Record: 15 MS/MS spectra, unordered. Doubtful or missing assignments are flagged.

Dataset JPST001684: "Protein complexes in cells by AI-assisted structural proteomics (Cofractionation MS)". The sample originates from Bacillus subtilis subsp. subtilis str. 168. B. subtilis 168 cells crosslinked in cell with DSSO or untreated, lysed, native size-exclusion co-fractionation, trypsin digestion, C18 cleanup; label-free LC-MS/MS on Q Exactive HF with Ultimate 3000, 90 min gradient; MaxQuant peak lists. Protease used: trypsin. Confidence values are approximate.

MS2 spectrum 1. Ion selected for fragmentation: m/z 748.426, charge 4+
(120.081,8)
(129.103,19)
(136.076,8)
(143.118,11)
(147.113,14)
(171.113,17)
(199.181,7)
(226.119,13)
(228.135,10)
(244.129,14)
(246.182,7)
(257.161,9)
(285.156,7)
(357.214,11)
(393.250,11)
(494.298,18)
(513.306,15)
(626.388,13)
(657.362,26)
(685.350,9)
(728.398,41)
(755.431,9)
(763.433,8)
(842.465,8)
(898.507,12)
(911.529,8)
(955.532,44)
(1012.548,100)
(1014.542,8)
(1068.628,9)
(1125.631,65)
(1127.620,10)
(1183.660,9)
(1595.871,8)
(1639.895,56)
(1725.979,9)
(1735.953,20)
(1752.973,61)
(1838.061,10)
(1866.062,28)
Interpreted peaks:
147.11,y1+
246.18,y2+
393.25,y3+
494.30,y4+
657.36,y5+
728.40,y6+
898.51,y8+
1012.55,y10+
1125.63,y11+
244.13,b2+
357.21,b3+
513.31,b5+
626.39,b6+
755.43,b7+
842.47,b8+
1068.63,b10+
1183.66,b11+
763.43,b14++
1639.90,b15+
1752.97,b16+
1866.06,b17+
129.10,y1-H2O+
226.12,b2-H2O+
1735.95,b16-NH3+
1838.06,a17+
143.12,int(IG-CO)
171.11,int(IG)
228.14,int(NL)
285.16,int(IGGG)
120.08,imm. F
136.08,imm. Y
Top candidate: DKIGVIESLLDKVDNLIIGGGLAYTFVK
Estimated confidence: almost certain
Chemical formula: C138H228N32O41 | Theoretical neutral mass: 2989.6740 Da | Share of listed intensity explained: 86% | Precursor neutral mass: 2989.675 Da

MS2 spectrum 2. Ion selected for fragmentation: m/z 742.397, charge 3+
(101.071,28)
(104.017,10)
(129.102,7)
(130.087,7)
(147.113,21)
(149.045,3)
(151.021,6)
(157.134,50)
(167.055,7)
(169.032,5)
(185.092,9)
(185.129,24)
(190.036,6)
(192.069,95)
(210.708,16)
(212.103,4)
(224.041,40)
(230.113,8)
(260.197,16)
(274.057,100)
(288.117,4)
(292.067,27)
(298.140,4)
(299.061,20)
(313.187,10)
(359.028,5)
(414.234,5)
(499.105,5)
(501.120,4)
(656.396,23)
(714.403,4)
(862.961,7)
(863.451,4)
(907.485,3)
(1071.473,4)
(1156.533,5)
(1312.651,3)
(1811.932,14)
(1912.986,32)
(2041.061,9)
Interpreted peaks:
147.11,y1+
260.20,y2+
656.40,y6+
862.96,y16++
1811.93,y17+
1912.99,y18+
2041.06,y19+
185.13,b2+
313.19,b3+
414.23,b4+
129.10,y1-H2O+
130.09,y1-NH3+
157.13,a2+
288.12,int(SAE)
298.14,int(PEA)
101.07,imm. Q
Top candidate: ALQTSAELVQAGERDPEAVIK
Estimated confidence: highly likely
Chemical formula: C95H161N27O34 | Theoretical neutral mass: 2224.1699 Da | Share of listed intensity explained: 40% | Precursor neutral mass: 2224.169 Da

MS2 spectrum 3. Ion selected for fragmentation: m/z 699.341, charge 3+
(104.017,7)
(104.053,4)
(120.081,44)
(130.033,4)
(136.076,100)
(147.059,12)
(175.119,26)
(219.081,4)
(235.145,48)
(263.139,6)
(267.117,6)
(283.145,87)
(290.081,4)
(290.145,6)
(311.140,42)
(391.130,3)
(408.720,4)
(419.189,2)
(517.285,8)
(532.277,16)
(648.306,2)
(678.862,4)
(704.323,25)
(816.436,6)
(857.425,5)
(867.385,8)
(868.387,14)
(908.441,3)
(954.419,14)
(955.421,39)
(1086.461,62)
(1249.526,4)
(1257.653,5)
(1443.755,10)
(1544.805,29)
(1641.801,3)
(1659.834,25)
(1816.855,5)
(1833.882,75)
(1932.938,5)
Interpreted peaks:
175.12,y1+
517.29,y4+
816.44,y7+
408.72,y7++
1257.65,y11+
678.86,y12++
1443.76,y13+
1544.81,y14+
1659.83,y15+
1833.88,y16+
1932.94,y17+
263.14,b2+
1641.80,y15-H2O+
1816.86,y16-NH3+
908.44,y16-H2O++
235.15,a2+
290.08,int(C[+71.0371]D)
391.13,int(C[+71.0371]DT)
136.08,imm. Y
Top candidate: YVC[+71.0371]DTSVVLNDALDEGRR
Estimated confidence: highly likely
Precursor neutral mass: 2095.001 Da

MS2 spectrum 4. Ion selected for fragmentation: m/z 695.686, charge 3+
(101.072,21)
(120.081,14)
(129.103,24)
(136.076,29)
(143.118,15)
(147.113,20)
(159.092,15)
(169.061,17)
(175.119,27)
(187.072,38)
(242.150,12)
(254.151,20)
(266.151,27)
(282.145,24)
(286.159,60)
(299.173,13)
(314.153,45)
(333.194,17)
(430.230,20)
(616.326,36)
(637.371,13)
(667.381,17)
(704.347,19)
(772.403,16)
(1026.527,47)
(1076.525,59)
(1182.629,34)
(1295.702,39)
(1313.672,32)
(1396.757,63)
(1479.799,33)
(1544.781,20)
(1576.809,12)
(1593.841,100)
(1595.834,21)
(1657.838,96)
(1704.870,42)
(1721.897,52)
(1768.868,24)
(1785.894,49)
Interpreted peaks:
175.12,y1+
637.37,y5+
1026.53,y8+
1182.63,y9+
1295.70,y10+
1396.76,y11+
772.40,y12++
1657.84,y13+
1785.89,y14+
187.07,b2+
1479.80,y12-CH4SO+
1593.84,y13-CH4SO+
1721.90,y14-CH4SO+
1768.87,y14-NH3+
169.06,b2-H2O+
282.15,b3-H2O+
242.15,int(LQ)
299.17,int(GLQ)
101.07,imm. Q
136.08,imm. Y
Top candidate: EGLQNM(ox)TLRPYESIVYR
Estimated confidence: almost certain
Chemical formula: C91H145N25O29S | Theoretical neutral mass: 2084.0361 Da | Share of listed intensity explained: 58% | Precursor neutral mass: 2084.036 Da

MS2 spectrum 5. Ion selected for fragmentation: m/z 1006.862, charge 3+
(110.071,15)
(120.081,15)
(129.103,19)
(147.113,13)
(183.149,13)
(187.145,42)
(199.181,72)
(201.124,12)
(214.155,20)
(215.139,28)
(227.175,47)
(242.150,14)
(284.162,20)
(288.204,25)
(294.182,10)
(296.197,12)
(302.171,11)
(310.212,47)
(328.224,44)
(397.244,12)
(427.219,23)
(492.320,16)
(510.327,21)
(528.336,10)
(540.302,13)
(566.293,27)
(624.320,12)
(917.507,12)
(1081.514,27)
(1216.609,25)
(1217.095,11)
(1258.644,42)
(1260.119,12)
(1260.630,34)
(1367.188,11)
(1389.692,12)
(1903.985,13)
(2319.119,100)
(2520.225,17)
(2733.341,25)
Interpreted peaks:
288.20,y2+
917.51,y9+
1389.69,y13+
624.32,b12++
427.22,b4-H2O+
110.07,imm. H
120.08,imm. F
Top candidate: GHHLFAQANSLAVAVIDDELALTASADIR
Estimated confidence: about even
Precursor neutral mass: 3017.564 Da

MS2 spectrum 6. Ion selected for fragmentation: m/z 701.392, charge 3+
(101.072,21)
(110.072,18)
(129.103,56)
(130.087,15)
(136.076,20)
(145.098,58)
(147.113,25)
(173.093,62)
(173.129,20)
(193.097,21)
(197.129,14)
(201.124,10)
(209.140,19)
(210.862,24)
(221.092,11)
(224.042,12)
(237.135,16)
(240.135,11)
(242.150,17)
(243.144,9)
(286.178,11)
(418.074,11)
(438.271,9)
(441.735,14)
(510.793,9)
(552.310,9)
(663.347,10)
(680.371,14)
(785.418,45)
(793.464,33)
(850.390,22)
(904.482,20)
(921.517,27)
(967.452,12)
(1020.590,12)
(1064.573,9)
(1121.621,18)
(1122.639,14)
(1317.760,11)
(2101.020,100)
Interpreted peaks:
147.11,y1+
438.27,y3+
552.31,y4+
680.37,y5+
793.46,y6+
921.52,y7+
1020.59,y8+
510.79,y8++
1121.62,y9+
1317.76,y11+
173.09,b2+
286.18,b3+
785.42,b7+
441.74,b8++
129.10,y1-H2O+
130.09,y1-NH3+
663.35,y5-NH3+
904.48,y7-NH3+
1064.57,b10-H2O+
145.10,a2+
173.13,int(VT-CO)
197.13,int(PV)
201.12,int(VT)
242.15,int(LQ)
243.14,int(NK)
101.07,imm. Q
136.08,imm. Y
Top candidate: TALQNKEPVTVQIQNYKK
Estimated confidence: almost certain
Chemical formula: C93H156N26O29 | Theoretical neutral mass: 2101.1532 Da | Share of listed intensity explained: 67% | Precursor neutral mass: 2101.154 Da

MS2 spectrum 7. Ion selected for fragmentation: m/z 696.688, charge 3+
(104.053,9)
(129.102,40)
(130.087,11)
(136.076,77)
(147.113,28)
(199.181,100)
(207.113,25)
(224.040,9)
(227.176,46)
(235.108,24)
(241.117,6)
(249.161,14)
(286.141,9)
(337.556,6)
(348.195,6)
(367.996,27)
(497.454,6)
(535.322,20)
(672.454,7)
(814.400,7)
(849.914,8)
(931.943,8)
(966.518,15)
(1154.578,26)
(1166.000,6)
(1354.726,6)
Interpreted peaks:
147.11,y1+
535.32,y4+
966.52,y8+
1154.58,y10+
814.40,y14++
849.91,y15++
227.18,b2+
129.10,y1-H2O+
130.09,y1-NH3+
199.18,a2+
207.11,int(YA-CO)
235.11,int(YA)
286.14,int(DLG)
348.20,int(LYA)
104.05,imm. M
136.08,imm. Y
Top candidate: ILYAMNDLGMTSDKPYKK
Estimated confidence: highly likely
Chemical formula: C93H150N22O28S2 | Theoretical neutral mass: 2087.0431 Da | Share of listed intensity explained: 82% | Precursor neutral mass: 2087.042 Da

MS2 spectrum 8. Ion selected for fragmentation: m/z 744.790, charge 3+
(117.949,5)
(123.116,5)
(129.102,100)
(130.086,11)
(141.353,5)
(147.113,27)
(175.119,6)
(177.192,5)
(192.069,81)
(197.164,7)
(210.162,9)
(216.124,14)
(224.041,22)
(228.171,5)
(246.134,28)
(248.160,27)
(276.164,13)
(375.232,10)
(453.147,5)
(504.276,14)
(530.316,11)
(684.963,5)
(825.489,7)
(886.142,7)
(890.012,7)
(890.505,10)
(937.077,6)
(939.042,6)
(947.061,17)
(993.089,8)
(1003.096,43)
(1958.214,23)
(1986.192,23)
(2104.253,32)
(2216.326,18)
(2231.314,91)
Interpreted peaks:
147.11,y1+
248.16,y2+
825.49,y16++
890.01,y17++
1003.10,y19++
2104.25,y20+
228.17,b2+
993.09,b19++
129.10,y1-H2O+
130.09,y1-NH3+
210.16,b2-H2O+
Top candidate: KVLLEGNRPATGRPVLLGITK
Estimated confidence: highly likely
Chemical formula: C100H178N30O27 | Theoretical neutral mass: 2231.3478 Da | Share of listed intensity explained: 39% | Precursor neutral mass: 2231.348 Da

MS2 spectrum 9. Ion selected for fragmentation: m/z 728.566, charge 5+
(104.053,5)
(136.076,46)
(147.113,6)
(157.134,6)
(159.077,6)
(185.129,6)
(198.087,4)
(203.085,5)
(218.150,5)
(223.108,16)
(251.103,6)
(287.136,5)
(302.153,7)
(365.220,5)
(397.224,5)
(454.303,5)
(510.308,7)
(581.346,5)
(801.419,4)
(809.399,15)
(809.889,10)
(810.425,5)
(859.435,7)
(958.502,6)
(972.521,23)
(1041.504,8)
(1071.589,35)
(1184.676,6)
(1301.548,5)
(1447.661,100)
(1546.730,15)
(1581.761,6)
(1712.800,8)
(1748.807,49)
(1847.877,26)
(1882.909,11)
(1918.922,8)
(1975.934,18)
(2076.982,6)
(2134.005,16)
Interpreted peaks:
147.11,y1+
218.15,y2+
365.22,y3+
1041.50,y8+
1447.66,y12+
1546.73,y13+
1748.81,y15+
1847.88,y16+
1918.92,y17+
1975.93,y18+
2076.98,y19+
2134.01,y20+
510.31,b4+
972.52,b8+
1071.59,b9+
1184.68,b10+
157.13,int(IA-CO)
159.08,int(AS)
185.13,int(IA)
203.09,int(MA)
223.11,int(SY-CO)
251.10,int(SY)
287.14,int(GTGA)
302.15,int(AVM)
397.22,int(PIW)
581.35,int(PIWIA)
104.05,imm. M
136.08,imm. Y
Top candidate: LPIWIADYVLASYGTGAVMAVPGHDERDFEFAK
Estimated confidence: almost certain
Chemical formula: C169H248N40O48S | Theoretical neutral mass: 3637.7915 Da | Share of listed intensity explained: 84% | Precursor neutral mass: 3637.794 Da

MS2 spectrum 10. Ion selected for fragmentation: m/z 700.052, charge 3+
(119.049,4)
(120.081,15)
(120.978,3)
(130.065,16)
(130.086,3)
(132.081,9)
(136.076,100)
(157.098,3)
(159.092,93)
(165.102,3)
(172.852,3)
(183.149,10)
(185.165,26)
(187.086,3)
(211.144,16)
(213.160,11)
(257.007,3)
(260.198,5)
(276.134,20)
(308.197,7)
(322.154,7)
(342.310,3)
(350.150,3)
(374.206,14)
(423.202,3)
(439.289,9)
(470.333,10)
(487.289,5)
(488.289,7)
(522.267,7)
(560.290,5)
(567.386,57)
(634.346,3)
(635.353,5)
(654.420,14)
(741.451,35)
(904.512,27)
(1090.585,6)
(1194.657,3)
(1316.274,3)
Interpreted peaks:
260.20,y2+
470.33,y4+
567.39,y5+
654.42,y6+
741.45,y7+
904.51,y8+
1090.59,y9+
213.16,b2+
488.29,b4+
635.35,b5+
130.09,y1-NH3+
185.17,a2+
183.15,int(PL-CO)
211.14,int(PL)
276.13,int(FQ)
308.20,int(PPL)
322.15,int(YW-CO)
350.15,int(YW)
374.21,int(PLY)
423.20,int(FQF)
522.27,int(VFQF)
560.29,int(PLYW)
120.08,imm. F
136.08,imm. Y
159.09,imm. W
Top candidate: IVFQFPLYWYSSPPLLK
Estimated confidence: almost certain
Chemical formula: C108H152N20O23 | Theoretical neutral mass: 2097.1339 Da | Share of listed intensity explained: 87% | Precursor neutral mass: 2097.134 Da

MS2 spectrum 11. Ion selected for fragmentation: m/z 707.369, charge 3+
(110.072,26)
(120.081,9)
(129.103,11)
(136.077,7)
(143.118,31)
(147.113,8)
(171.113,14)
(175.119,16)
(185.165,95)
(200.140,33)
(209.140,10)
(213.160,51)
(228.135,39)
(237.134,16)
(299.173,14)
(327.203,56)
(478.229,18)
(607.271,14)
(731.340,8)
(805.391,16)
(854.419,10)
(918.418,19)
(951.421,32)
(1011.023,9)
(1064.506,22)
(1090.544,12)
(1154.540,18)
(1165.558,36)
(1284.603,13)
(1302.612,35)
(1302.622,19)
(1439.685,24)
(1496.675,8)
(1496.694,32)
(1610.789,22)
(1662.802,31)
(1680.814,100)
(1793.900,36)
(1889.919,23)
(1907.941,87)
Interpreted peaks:
175.12,y1+
478.23,y4+
607.27,y5+
951.42,y8+
1064.51,y9+
1165.56,y10+
1302.61,y11+
1439.69,y12+
1496.69,y13+
805.39,y14++
1680.81,y15+
1793.90,y16+
1907.94,y17+
1011.02,y18++
213.16,b2+
327.20,b3+
1284.60,y11-H2O+
1662.80,y15-H2O+
1889.92,y17-H2O+
185.17,a2+
143.12,int(IG-CO)
171.11,int(IG)
200.14,int(LN-CO)
228.14,int(LN)
299.17,int(NIA)
110.07,imm. H
Top candidate: VLNIAIGHHTLGC[+71.0371]IESSER
Estimated confidence: highly likely
Precursor neutral mass: 2119.085 Da

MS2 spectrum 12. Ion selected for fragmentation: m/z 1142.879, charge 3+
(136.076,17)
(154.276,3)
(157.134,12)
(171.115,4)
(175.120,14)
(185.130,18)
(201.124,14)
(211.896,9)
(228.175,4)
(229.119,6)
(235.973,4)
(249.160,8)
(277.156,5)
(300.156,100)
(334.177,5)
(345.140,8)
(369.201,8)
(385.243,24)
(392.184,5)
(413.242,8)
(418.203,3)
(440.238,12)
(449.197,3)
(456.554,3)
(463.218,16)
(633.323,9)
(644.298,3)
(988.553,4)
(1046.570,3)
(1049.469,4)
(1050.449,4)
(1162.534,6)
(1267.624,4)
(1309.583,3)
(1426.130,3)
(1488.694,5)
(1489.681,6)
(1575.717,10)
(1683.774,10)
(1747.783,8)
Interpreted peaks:
175.12,y1+
369.20,y3+
440.24,y4+
1488.69,y13+
1575.72,y14+
1747.78,y16+
185.13,b2+
300.16,b3+
413.24,b4+
633.32,b6+
1683.77,y16-CH4SO+
157.13,a2+
385.24,a4+
171.12,int(GI)
201.12,int(LS)
229.12,int(DI)
249.16,int(IY-CO)
277.16,int(IY)
334.18,int(IYG)
345.14,int(TQD)
392.18,int(DIY)
463.22,int(ADIY)
136.08,imm. Y
Top candidate: LADIYGIETQDIYAIGDSPNDLSM(ox)FEVAGHR
Estimated confidence: about even
Next best: LADLYGIETQDIYAIGDSPNDLSM(ox)FEVAGHR - about even
I/L variants: identical fragment masses.
Precursor neutral mass: 3425.615 Da

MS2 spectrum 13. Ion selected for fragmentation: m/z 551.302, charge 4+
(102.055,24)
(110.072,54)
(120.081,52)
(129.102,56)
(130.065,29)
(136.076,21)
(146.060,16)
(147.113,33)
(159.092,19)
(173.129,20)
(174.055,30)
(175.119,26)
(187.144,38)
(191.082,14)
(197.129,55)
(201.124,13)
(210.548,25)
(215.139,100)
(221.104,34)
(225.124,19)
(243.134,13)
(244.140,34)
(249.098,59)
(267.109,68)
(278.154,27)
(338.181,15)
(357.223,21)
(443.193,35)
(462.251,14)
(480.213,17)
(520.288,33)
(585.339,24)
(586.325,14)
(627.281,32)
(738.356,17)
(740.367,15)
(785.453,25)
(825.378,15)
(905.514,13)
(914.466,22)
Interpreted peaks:
147.11,y1+
585.34,y5+
785.45,y7+
586.33,y11++
267.11,b2+
129.10,y1-H2O+
249.10,b2-H2O+
102.06,a1+
338.18,int(ISH)
110.07,imm. H
Top candidate: EHPVRIDIAGTVESISHITK
Estimated confidence: highly likely
Chemical formula: C96H160N28O31 | Theoretical neutral mass: 2201.1804 Da | Share of listed intensity explained: 31% | Precursor neutral mass: 2201.179 Da

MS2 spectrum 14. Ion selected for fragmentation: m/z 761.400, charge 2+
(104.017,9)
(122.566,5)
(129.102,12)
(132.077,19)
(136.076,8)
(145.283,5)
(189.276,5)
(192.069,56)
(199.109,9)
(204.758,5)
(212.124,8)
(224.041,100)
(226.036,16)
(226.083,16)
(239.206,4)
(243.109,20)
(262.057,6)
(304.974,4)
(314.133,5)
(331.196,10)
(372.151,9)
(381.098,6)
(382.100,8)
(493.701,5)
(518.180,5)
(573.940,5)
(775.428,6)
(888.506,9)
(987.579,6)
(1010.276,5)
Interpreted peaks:
775.43,y8+
888.51,y9+
987.58,y10+
243.11,b2+
372.15,b3+
129.10,y1-H2O+
226.08,b2-NH3+
518.18,b4-NH3+
136.08,imm. Y
Top candidate: NQEYVLASQTLGAK
Estimated confidence: highly likely
Chemical formula: C66H108N18O23 | Theoretical neutral mass: 1520.7835 Da | Share of listed intensity explained: 24% | Precursor neutral mass: 1520.785 Da

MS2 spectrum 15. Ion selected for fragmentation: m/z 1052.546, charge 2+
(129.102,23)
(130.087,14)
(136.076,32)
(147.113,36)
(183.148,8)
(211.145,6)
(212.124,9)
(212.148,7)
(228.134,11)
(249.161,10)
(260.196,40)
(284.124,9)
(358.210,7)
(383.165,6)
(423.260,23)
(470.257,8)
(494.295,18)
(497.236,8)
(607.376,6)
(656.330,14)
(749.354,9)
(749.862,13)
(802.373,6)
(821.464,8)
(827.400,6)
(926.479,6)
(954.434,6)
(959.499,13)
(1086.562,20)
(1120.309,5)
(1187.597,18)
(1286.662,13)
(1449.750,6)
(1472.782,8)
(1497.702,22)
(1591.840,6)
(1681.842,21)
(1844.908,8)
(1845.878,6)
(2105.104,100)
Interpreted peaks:
147.11,y1+
260.20,y2+
423.26,y3+
494.30,y4+
607.38,y5+
284.12,b3+
1497.70,b13+
749.35,b13++
1681.84,b15+
1844.91,b16+
129.10,y1-H2O+
130.09,y1-NH3+
183.15,int(PL-CO)
211.15,int(PL)
358.21,int(PLF)
136.08,imm. Y
749.86,b13++ isotope
Top candidate: GEPLFPRLEAEEEIAYIK
Estimated confidence: about even
Next best: GEPLFPRIEAEEEIAYIK - about even
I/L variants: identical fragment masses.
Precursor neutral mass: 2103.077 Da